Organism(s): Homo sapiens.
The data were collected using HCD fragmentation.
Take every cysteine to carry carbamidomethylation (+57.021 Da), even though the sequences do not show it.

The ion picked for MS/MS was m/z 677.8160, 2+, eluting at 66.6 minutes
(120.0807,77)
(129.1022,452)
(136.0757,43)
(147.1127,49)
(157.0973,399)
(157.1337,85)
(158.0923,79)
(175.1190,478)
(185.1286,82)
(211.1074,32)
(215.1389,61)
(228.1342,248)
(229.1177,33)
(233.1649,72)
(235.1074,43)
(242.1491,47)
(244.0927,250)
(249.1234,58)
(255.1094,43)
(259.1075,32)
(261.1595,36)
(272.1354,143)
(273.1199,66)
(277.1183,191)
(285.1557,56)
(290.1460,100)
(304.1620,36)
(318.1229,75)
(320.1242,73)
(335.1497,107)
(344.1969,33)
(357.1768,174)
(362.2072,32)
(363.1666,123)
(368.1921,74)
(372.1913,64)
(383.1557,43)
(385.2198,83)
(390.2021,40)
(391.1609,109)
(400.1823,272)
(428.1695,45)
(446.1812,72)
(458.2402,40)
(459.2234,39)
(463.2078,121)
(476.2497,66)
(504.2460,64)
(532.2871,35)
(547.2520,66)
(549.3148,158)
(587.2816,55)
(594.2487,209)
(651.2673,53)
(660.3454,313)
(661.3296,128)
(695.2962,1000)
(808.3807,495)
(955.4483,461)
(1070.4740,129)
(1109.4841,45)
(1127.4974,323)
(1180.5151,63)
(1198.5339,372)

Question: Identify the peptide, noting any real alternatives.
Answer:
1. (carb)-LAGDFITMQCR (99%)

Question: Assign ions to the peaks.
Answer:
- y5, 695.30
- y6, 808.38
- y1, 175.12
- y7, 955.45
- a1, 129.10
- b1, 157.10
- y10, 1198.53
- y9, 1127.50
- b4, 400.18
- AGD internal, 244.09
- b2, 228.13
- y4, 594.25
- y8, 1070.47
- y3, 463.21
- AGDF internal, 391.16
- y2, 335.15
- y1-NH3, 158.09
- imm. F, 120.08
- y2-NH3, 318.12
- GDF internal, 320.12
- FI-CO internal, 233.16
- y3-NH3, 446.18
- b5, 547.25
- b10, 1180.52
- IT internal, 215.14
- b3, 285.16
- y9-H2O, 1109.48
- FI internal, 261.16
- FIT-H2O internal, 344.20
- FIT internal, 362.21

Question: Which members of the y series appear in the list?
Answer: y1, y2, y3, y4, y5, y6, y7, y8, y9 and y10.

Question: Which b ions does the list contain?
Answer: b1, b2, b3, b4, b5 and b10.

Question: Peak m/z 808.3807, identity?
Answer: m/z 808.3807, ion y6, the last 6 residues (ITMQCR), charge 1+.

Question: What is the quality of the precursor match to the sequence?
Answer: m/z (calc) = 677.8157; error = +0.4 ppm.